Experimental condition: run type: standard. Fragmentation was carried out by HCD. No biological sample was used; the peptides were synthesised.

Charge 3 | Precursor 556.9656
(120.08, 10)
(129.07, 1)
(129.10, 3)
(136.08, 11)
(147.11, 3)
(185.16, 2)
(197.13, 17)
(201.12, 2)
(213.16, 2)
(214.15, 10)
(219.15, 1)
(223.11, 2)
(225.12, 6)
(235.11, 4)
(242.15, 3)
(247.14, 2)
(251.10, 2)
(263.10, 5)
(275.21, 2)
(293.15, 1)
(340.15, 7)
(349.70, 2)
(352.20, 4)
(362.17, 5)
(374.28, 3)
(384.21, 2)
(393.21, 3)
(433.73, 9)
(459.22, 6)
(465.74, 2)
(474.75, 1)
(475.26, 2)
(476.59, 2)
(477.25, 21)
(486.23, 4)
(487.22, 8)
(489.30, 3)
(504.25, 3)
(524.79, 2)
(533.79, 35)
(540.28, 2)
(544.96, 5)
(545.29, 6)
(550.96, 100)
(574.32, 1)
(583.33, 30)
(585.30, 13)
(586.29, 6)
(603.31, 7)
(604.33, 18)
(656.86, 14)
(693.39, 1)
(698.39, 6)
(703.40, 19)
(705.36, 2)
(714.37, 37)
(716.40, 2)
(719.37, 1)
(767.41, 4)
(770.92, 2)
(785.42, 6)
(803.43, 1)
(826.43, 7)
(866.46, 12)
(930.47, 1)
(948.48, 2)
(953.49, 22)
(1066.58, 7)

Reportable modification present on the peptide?
No, there is none to report.

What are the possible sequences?
QIDFVLSYVDDVKK (high, 99%)

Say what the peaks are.
147.11 [y1], 275.21 [y2], 374.28 [y3], 489.30 [y4], 604.33 [y5], 703.40 [y6], 352.20 [y6^2+], 866.46 [y7], 433.73 [y7^2+], 953.49 [y8], 477.25 [y8^2+], 1066.58 [y9], 533.79 [y9^2+], 583.33 [y10^2+], 656.86 [y11^2+], 714.37 [y12^2+], 476.59 [y12^3+], 770.92 [y13^2+], 242.15 [b2], 504.25 [b4], 603.31 [b5], 716.40 [b6], 803.43 [b7], 129.10 [y1-18], 524.79 [y9-18^2+], 574.32 [y10-18^2+], 705.36 [y12-18^2+], 225.12 [b2-17], 340.15 [b3-17], 486.23 [b4-18], 487.22 [b4-17], 585.30 [b5-18], 586.29 [b5-17], 698.39 [b6-18], 785.42 [b7-18], 948.48 [b8-18], 214.15 [a2], 550.96 [precursor-18^3+], 185.16 [internal VL-28], 201.12 [internal LS], 213.16 [internal VL], 219.15 [internal FV-28], 223.11 [internal SY-28], 235.11 [internal DF-28], 247.14 [internal FV], 251.10 [internal SY], 263.10 [internal DF], 362.17 [internal DFV], 475.26 [internal IDFV], 120.08 [imm. F], 136.08 [imm. Y]